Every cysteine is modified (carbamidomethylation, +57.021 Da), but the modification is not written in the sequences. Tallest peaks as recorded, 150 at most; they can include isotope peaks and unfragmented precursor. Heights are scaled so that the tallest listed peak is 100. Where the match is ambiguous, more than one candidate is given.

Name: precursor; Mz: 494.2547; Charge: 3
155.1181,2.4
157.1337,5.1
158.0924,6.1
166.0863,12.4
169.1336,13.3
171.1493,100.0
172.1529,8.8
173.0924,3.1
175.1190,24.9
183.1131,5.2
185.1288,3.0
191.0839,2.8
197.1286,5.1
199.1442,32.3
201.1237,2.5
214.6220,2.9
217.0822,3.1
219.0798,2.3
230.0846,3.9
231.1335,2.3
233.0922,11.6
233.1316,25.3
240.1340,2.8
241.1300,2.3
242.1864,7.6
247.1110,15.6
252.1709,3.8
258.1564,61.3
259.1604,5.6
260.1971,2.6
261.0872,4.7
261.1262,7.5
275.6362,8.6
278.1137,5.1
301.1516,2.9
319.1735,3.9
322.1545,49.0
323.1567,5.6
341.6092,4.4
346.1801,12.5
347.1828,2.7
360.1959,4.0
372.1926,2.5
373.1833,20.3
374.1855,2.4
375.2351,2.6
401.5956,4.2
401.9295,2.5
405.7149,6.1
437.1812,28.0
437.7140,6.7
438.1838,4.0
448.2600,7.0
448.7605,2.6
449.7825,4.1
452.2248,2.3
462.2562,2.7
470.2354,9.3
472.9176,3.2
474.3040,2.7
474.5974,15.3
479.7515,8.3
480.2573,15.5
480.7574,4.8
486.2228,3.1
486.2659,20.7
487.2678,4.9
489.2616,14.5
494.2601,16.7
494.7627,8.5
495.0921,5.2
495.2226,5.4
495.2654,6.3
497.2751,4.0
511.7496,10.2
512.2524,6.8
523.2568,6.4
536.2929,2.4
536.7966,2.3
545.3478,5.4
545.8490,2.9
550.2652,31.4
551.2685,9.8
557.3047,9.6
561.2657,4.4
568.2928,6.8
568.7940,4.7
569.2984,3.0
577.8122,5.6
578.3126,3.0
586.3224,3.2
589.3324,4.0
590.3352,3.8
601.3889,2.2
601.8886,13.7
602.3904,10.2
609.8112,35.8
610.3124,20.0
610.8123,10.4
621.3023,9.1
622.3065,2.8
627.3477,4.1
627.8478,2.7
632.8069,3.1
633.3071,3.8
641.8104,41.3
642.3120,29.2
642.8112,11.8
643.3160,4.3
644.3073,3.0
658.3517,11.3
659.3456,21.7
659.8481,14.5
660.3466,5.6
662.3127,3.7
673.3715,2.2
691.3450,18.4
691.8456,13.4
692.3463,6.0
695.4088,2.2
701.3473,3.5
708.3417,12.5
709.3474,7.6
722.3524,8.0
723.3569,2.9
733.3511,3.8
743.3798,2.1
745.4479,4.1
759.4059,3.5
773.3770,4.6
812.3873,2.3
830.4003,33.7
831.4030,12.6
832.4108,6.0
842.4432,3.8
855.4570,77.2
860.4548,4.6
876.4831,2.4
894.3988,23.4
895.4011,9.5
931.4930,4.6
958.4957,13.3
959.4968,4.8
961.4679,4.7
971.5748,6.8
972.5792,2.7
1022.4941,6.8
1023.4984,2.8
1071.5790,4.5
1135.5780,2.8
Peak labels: 175.1190 (y1), 322.1545 (y2), 437.1812 (y3), 550.2652 (y4), 275.6362 (y4++), 621.3023 (y5), 722.3524 (y6), 894.3988 (y8), 1022.4941 (y9), 511.7496 (y9++), 1135.5780 (y10), 568.2928 (y10++), 641.8104 (y11++), 691.3450 (y12++), 199.1442 (b2), 346.1801 (b3), 759.4059 (b7), 860.4548 (b8), 931.4930 (b9), 158.0924 (y1-NH3), 258.1564 (y2-CH4SO), 373.1833 (y3-CH4SO), 486.2659 (y4-CH4SO), 557.3047 (y5-CH4SO), 658.3517 (y6-CH4SO), 773.3770 (y7-CH4SO), 830.4003 (y8-CH4SO), 958.4957 (y9-CH4SO), 479.7515 (y9-CH4SO++), 1071.5790 (y10-CH4SO), 536.2929 (y10-CH4SO++), 609.8112 (y11-CH4SO++), 632.8069 (y11-H2O++), 659.3456 (y12-CH4SO++), 627.3477 (b6-NH3), 695.4088 (b7-CH4SO), 842.4432 (b8-H2O), 171.1493 (a2), 301.1516 (internal KGD), 360.1959 (internal VM(ox)L), 172.1529 (a2 13C), 259.1604 (y2-CH4SO 13C), 323.1567 (y2 13C), 347.1828 (b3 13C), 374.1855 (y3-CH4SO 13C), 438.1838 (y3 13C), 487.2678 (y4-CH4SO 13C), 512.2524 (y9++ 13C), 536.7966 (y10-CH4SO++ 13C), 551.2685 (y4 13C), 568.7940 (y10++ 13C), 569.2984 (y10++ 13C2), 610.3124 (y11-CH4SO++ 13C), 610.8123 (y11-CH4SO++ 13C2), 622.3065 (y5 13C), 633.3071 (y11-H2O++ 13C), 642.3120 (y11++ 13C), 642.8112 (y11++ 13C2), 643.3160 (y11++ 13C3), 659.8481 (y12-CH4SO++ 13C), 660.3466 (y12-CH4SO++ 13C2), 691.8456 (y12++ 13C), 692.3463 (y12++ 13C2), 723.3569 (y6 13C), 831.4030 (y8-CH4SO 13C), 832.4108 (y8-CH4SO 13C2), 895.4011 (y8 13C), 959.4968 (y9-CH4SO 13C), 1023.4984 (y9 13C)
Peptide matches:
* VVM(ox)LKGDTALDM(ox)R (99%)
Chemical formula: C61H109N17O21S2; Calculated mass: 1479.7425 Da; Intensity explained: 63%; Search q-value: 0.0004; Source protein: DNA repair protein RAD50 (RAD50, Q92878); Position in protein: 1186-1198; Organism: Homo sapiens; Residues the ladder does not order: G6-D7

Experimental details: Sample from Homo sapiens. Sample conditions: material: purified recombinant MRN complex with ATM and DNA; strain: Expi293F (expression host); treatment: BS3 crosslinking with 80 bp dsDNA, ATP and ATM; extract: in-gel trypsin digest. Proteins were digested with trypsin. Acquisition instrument: Orbitrap Exploris 480. Multiply charged fragments may be listed at their singly charged m/z, since the data were charge-deconvoluted.